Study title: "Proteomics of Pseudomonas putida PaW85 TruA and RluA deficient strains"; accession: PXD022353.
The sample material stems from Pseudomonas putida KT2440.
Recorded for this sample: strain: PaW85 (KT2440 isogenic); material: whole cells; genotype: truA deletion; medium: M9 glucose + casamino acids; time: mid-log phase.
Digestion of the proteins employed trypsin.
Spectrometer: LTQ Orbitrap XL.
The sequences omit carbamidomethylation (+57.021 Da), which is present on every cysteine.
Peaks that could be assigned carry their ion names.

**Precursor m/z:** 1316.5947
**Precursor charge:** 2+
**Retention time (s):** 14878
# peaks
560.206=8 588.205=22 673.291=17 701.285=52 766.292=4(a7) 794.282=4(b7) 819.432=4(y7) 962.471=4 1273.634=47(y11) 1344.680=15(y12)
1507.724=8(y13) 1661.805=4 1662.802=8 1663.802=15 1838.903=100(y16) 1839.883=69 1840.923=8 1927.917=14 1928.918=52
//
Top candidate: FDAGCGWPSFYAPIEDSAMIEIR
Reliability: uncertain, 60%